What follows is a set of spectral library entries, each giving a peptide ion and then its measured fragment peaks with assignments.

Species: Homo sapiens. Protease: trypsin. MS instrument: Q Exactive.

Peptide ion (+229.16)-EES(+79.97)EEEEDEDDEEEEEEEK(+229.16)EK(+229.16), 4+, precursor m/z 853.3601
173.149, 10.58
181.060, 15.96
185.055, 18.99
195.076, 8.76
199.071, 15.75
213.086, 11.34
217.081, 31.51 "ED-CO internal"
227.065, 34.88 "ED-H2O internal"
230.169, 87.53 "whole tag"
231.060, 15.75 "DD internal"
231.097, 13.37 "EE-CO internal"
241.081, 70.59 "EE-H2O internal"
245.076, 66.36 "ED internal"
259.092, 36.12 "EE internal"
310.102, 8.84
329.665, 15.37
331.217, 10.20
338.097, 12.84
342.092, 17.17 "DED-H2O internal"
343.662, 12.22
352.112, 13.47
356.108, 18.22 "EED-H2O internal"
359.212, 33.73 "b1"
360.103, 19.73 "DED internal"
370.123, 12.69
374.118, 8.97 "EED internal"
376.274, 39.74 "y1"
399.178, 8.11
408.183, 8.97
431.790, 27.15 "y3^2+"
460.258, 12.17
487.306, 16.57 "y2-H2O"
488.254, 35.14 "b2"
496.312, 28.12 "y4^2+"
505.281, 8.26
505.318, 33.75 "y2"
551.828, 7.98 "y5-H2O^2+"
557.275, 44.01 "b3-H3PO4"
560.833, 37.19 "y5^2+"
616.349, 14.37 "y6-H2O^2+"
625.353, 45.87 "y6^2+"
658.323, 25.62
680.869, 13.04 "y7-H2O^2+"
686.317, 100.00 "b4-H3PO4"
689.874, 45.45 "y7^2+"
745.389, 20.83 "y8-H2O^2+"
754.395, 48.66 "y8^2+"
787.365, 24.74
809.910, 12.47 "y9-H2O^2+"
815.359, 79.27 "b5-H3PO4"
818.916, 31.75 "y9^2+"
874.432, 22.14 "y10-H2O^2+"
883.437, 21.59 "y10^2+"
913.335, 32.95 "b5"
916.406, 24.23
926.393, 8.39
940.949, 22.64 "y11^2+"
944.401, 56.23 "b6-H3PO4"
998.463, 18.37 "y12^2+"
1042.379, 21.83 "b6"
1045.450, 9.62
1073.445, 23.52 "b7-H3PO4"
1171.420, 9.63 "b7"
1188.472, 19.46 "b8-H3PO4"
Confidence in the match: very high

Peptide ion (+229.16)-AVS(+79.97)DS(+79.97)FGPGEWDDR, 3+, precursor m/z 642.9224
112.086, 8.47 "immonium R-NH3"
116.070, 9.34
120.080, 67.58 "immonium F"
132.080, 8.53
144.080, 21.72
151.148, 13.11
155.081, 38.57 "GP internal"
155.117, 9.82
158.091, 18.55 "y1-NH3"
159.091, 19.14 "immonium W"
160.148, 8.23
172.075, 55.27
175.118, 73.78 "y1"
179.141, 10.45
183.148, 18.38
187.070, 13.06 "GE internal"
189.101, 9.41
211.143, 16.89
221.090, 8.89
230.169, 77.34 "whole tag"
248.179, 24.67
273.118, 8.81 "y2-NH3"
273.211, 24.10 "a1"
284.123, 20.96 "PGE internal"
286.200, 20.47
288.502, 8.22
290.144, 91.70 "y2"
301.206, 74.71 "b1"
310.118, 10.02
313.177, 10.60
325.144, 16.33
372.279, 9.95 "a2"
373.149, 11.25 "GEW internal"
376.274, 44.36
386.711, 46.95
395.191, 14.47
400.275, 31.76 "b2"
405.172, 12.02 "y3"
422.094, 9.73
437.686, 8.79 "y7^2+"
469.296, 10.30 "b3-H3PO4"
477.322, 16.15
489.359, 8.17
497.252, 8.80
512.339, 9.71
574.221, 9.73 "y4-NH3"
584.319, 38.94 "b4-H3PO4"
591.250, 45.53 "y4"
592.347, 10.32
601.349, 31.93
607.773, 9.14
653.342, 58.79
708.123, 9.84
720.292, 21.41 "y5"
751.317, 9.74 "b5-H3PO4"
772.413, 56.84
777.312, 100.00 "y6"
800.412, 25.95
857.432, 29.15
870.393, 9.96
874.365, 33.28 "y7"
929.964, 8.37
931.383, 27.44 "y8"
1512.619, 8.25
Confidence in the match: very high

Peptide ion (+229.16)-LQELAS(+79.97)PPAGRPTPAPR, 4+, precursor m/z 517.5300
110.071, 9.04
112.087, 6.95 "immonium R-NH3"
115.086, 7.84
139.086, 17.49
140.082, 6.01
141.102, 9.62 "PA-CO internal"
158.092, 6.05 "y1-NH3"
167.081, 72.41
169.097, 7.28 "PA internal"
173.149, 5.26
175.119, 17.41 "y1"
193.097, 4.47
195.076, 13.24
210.123, 30.69
212.139, 7.10
230.170, 48.02 "whole tag"
241.081, 7.71
248.180, 6.18
255.144, 23.94 "y2-NH3"
264.134, 4.57
272.171, 6.67 "y2"
315.258, 17.15 "a1"
319.196, 24.06
331.217, 4.40
333.194, 9.05
343.253, 48.07 "b1"
353.188, 7.62
360.280, 21.13
365.193, 8.11
375.738, 5.73
376.274, 14.98
382.219, 7.62 "PAGR internal"
402.254, 10.80
440.260, 11.17 "y4"
443.317, 9.55 "a2"
447.312, 7.23
461.759, 10.71 "y9^2+"
471.312, 67.92 "b2"
473.328, 7.00
484.950, 4.60
488.277, 6.47
501.778, 6.59 "y10-NH3^2+"
510.290, 85.06 "y10^2+"
550.303, 5.71 "y11-NH3^2+"
558.816, 15.55 "y11^2+"
568.328, 8.73
572.359, 40.26 "a3"
576.353, 9.29
583.327, 5.60 "b3-NH3"
593.326, 6.41 "y12-H3PO4^2+"
600.354, 100.00 "b3"
607.325, 6.90
620.350, 5.12 "y6-H2O"
628.845, 33.30 "y13-H3PO4^2+"
638.360, 33.08 "y6"
685.443, 6.49 "a4"
713.437, 19.62 "b4"
720.412, 9.06
748.408, 10.30
834.454, 10.08 "y8-NH3"
853.494, 6.12 "b6-H3PO4"
905.491, 9.28 "y9-NH3"
959.534, 4.51
1002.545, 18.98 "y10-NH3"
Confidence in the match: very high

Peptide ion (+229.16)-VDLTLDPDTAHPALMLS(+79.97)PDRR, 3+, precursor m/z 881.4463
110.071, 100.00 "immonium H"
112.087, 5.61 "immonium R-NH3"
120.081, 8.12
136.075, 5.78
141.102, 12.04 "PA-CO internal"
162.102, 4.25
167.081, 7.18
169.097, 24.56 "PA internal"
173.149, 5.16
175.119, 33.42 "y1"
181.097, 4.48
183.149, 3.96
185.092, 5.27 "DP-CO internal"
195.076, 4.24
209.103, 4.47 "AH internal"
210.087, 6.46
213.087, 18.73 "DP internal"
224.103, 5.40
227.102, 9.34
230.170, 48.51 "whole tag"
235.119, 5.92 "HP internal"
248.181, 6.20
271.187, 4.68
272.171, 7.34
282.181, 10.83 "PAL internal"
296.124, 9.36 "PDT-H2O internal"
301.243, 7.84 "a1"
313.208, 4.21 "y2-H2O"
314.134, 5.62 "PDT internal"
329.238, 7.82 "b1"
330.166, 4.06 "DLT internal"
331.219, 14.44 "y2"
376.275, 17.83
444.265, 29.61 "b2"
473.329, 9.34
482.308, 4.61
494.236, 8.42
511.795, 8.06
522.230, 4.72 "PDTAH internal"
525.794, 6.51
557.349, 14.21 "b3"
569.313, 15.08 "y10-H3PO4^2+"
640.387, 4.39 "b4-H2O"
648.363, 6.81
658.397, 24.79 "b4"
674.395, 4.44
700.383, 4.55
771.479, 12.52 "b5"
829.925, 4.52 "y15-H3PO4^2+"
856.432, 4.71
865.433, 8.25
868.495, 4.05 "b6-H2O"
886.507, 80.62 "b6"
981.521, 10.46
1077.584, 8.38
1095.595, 24.18
1098.589, 6.10 "b8"
1102.589, 4.60
1119.613, 5.69
1120.592, 10.31
1137.622, 10.10 "y10-H3PO4"
1155.632, 4.17
1199.636, 4.45 "b9"
1270.673, 4.75 "b10"
Confidence in the match: very high